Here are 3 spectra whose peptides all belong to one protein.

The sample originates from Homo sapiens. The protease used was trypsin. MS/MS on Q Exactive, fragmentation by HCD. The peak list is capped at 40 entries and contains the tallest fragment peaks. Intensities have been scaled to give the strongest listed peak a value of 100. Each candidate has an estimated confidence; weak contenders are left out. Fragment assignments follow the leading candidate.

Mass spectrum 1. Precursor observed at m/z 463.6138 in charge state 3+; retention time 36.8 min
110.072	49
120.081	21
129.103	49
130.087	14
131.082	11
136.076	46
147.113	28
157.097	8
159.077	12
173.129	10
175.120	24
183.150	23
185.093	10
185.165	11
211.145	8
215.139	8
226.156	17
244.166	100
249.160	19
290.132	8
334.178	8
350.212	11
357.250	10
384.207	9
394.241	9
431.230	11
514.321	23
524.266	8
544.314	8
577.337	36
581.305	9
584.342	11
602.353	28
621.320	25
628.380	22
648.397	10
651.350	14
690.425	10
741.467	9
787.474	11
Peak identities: 129.103 y1-H2O, 130.087 y1-NH3, 131.082 a2, 136.076 imm(Y), 147.113 y1, 159.077 b2, 183.150 PI-CO internal, 211.145 PI internal, 215.139 LT internal, 226.156 y2-H2O, 244.166 y2, 334.178 IGY internal, 357.250 y3, 394.241 y7²⁺, 431.230 PIGY internal, 544.314 PIGYI internal, 577.337 y5, 584.342 b6-H2O, 602.353 b6, 690.425 y6, 787.474 y7
Likeliest peptide: ASTKLTPIGYIPK
Match confidence: almost certain, 99%

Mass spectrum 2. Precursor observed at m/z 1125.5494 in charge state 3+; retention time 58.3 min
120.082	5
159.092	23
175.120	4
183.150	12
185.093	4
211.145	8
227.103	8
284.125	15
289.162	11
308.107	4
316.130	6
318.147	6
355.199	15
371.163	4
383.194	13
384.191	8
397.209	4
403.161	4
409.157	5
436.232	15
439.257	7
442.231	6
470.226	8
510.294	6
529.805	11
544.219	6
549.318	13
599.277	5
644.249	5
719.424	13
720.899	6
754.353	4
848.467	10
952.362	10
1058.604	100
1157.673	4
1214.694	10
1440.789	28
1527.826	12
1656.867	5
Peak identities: 120.082 imm(F), 159.092 imm(W), 175.120 y1, 183.150 PI-CO internal, 185.093 SP internal, 211.145 PI internal, 227.103 PE internal, 284.125 PEG internal, 289.162 y3, 308.107 b2, 316.130 WE internal, 383.194 PEGV internal, 384.191 PASQ internal, 397.209 PIEG internal, 403.161 WES internal, 409.157 b3, 436.232 y4, 439.257 PIID internal, 510.294 PIIDA internal, 529.805 y10²⁺, 544.219 PASQC(+57.02) internal, 549.318 y5, 719.424 y7, 720.899 y14²⁺, 848.467 y8, 952.362 b8, 1058.604 y10, 1157.673 y11, 1214.694 y12, 1440.789 y14, 1527.826 y15, 1656.867 y16
Likeliest peptide: FC(+57.02)TPASQC(+57.02)PIIDAAWESPEGVPIEGIIFGGR
Match confidence: almost certain, 99%

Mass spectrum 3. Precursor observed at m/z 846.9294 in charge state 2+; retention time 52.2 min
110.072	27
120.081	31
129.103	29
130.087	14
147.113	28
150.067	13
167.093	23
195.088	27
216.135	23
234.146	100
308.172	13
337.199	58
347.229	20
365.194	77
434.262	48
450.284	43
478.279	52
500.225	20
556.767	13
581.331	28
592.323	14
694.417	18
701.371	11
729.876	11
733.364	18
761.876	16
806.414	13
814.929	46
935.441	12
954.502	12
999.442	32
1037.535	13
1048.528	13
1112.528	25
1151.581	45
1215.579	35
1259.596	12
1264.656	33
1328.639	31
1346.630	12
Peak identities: 110.072 imm(H), 120.081 imm(F), 129.103 y1-H2O, 130.087 y1-NH3, 147.113 y1, 167.093 GH-CO internal, 195.088 GH internal, 216.135 y2-H2O, 234.146 y2, 308.172 LGH internal, 337.199 a4, 347.229 y3, 365.194 b4, 434.262 y4, 450.284 a5, 478.279 b5, 500.225 b9²⁺, 556.767 b10²⁺, 581.331 y5, 592.323 b6, 694.417 y6, 729.876 y13-CH4SO²⁺, 733.364 y12²⁺, 761.876 y13²⁺, 814.929 prec-CH4SO²⁺, 935.441 b9-CH4SO, 954.502 y8, 999.442 b9, 1037.535 y9-CH4SO, 1048.528 b10-CH4SO, 1112.528 b10, 1151.581 y10-CH4SO, 1215.579 y10, 1259.596 b11, 1346.630 b12
Likeliest peptide: GLGHINM(+15.99)MELFSISK
Match confidence: highly likely, 95%

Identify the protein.
Phosphoenolpyruvate carboxykinase, cytosolic [GTP] (PCK1, P35558).

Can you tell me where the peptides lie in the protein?
FCTPASQCPIIDAAWESPEGVPIEGIIFGGR (406-436), ASTKLTPIGYIPK (548-560), GLGHINMMELFSISK (568-582).

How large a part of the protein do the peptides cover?
59 of 622 residues; coverage 9%.